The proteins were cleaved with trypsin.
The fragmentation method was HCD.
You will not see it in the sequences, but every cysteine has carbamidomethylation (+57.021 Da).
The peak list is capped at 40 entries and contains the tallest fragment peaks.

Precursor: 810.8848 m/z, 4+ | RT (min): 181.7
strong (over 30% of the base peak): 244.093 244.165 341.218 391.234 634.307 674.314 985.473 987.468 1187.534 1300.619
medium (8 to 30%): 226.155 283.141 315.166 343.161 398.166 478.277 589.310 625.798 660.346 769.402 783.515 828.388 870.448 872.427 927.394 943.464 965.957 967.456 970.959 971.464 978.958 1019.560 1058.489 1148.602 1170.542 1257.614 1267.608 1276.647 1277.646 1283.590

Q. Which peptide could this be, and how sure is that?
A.
#1 [Carbamyl]-FRLEAPDADELPKGEFDPGQDTYQHPPK (0.99)

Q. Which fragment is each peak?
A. 226.16 -> y2-H2O | 244.09 -> int(QD) | 244.17 -> y2 | 283.14 -> int(PGQ) | 315.17 -> int(KGE) | 341.22 -> y3 | 398.17 -> int(DPGQ) | 478.28 -> y4 | 589.31 -> b4 | 625.80 -> y11-NH3++ | 634.31 -> y11++ | 660.35 -> b5 | 674.31 -> int(PKGEFD) | 769.40 -> y6 | 870.45 -> y7 | 872.43 -> b7 | 943.46 -> b8 | 970.96 -> y17++ | 971.46 -> y17++ M+1 | 978.96 -> b17-NH3++ | 985.47 -> y8 | 987.47 -> b17++ | 1058.49 -> b9 | 1187.53 -> b10 | 1267.61 -> y11 | 1283.59 -> b11-NH3 | 1300.62 -> b11

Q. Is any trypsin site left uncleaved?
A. 2 (after R2 and K13).